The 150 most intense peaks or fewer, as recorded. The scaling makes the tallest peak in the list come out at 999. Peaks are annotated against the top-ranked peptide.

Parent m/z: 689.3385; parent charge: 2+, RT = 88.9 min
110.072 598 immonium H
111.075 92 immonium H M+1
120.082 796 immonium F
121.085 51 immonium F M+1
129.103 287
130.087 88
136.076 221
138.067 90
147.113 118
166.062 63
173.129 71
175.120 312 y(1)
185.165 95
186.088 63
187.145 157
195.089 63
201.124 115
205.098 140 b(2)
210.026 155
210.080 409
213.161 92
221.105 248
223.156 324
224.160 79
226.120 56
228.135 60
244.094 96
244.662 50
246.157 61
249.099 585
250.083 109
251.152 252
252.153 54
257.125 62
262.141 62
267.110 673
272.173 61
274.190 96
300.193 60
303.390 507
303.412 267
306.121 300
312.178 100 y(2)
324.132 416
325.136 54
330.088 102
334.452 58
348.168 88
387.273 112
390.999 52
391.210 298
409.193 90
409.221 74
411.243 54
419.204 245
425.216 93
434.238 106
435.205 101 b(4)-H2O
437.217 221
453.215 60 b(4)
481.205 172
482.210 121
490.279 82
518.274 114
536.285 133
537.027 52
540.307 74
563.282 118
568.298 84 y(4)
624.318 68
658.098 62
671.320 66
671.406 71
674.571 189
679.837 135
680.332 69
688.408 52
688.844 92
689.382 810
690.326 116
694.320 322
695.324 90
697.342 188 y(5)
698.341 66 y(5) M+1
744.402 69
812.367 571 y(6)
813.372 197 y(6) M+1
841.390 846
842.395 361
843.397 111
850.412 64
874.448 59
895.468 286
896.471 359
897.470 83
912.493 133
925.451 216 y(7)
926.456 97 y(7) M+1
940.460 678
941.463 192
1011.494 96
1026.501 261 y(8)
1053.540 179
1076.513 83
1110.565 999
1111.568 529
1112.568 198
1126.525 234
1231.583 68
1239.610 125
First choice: FGFTIDEQQHR (90%)
Elemental formula: C61H88N18O19; Error: +11.0 ppm; Intensity explained: 19%; Bonds covered: 8 of 10; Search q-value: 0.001; From protein: Protein lethal(3)malignant blood neoplasm 1 (l(3)mbn, P52302); Position in protein: 33-43; Taxon: Drosophila melanogaster
Further peaks fit a co-eluting peptide: EHGLVFMETSAR [z=2] - y(2) 246.16, b(2) 267.11, b(3) 324.13, y(4) 434.24, b(4) 437.22, b(5) 536.29, y(5) 563.28, y(6) 694.32, y(7) 841.39, y(8) 940.46, y(9) 1053.54, y(10) 1110.57

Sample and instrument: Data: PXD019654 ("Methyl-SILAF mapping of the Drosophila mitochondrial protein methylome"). The sample was obtained from Drosophila melanogaster. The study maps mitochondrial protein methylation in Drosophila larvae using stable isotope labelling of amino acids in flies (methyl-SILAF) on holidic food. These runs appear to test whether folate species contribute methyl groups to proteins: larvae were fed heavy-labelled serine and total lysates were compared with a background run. enzyme=trypsin. Fragmented by HCD.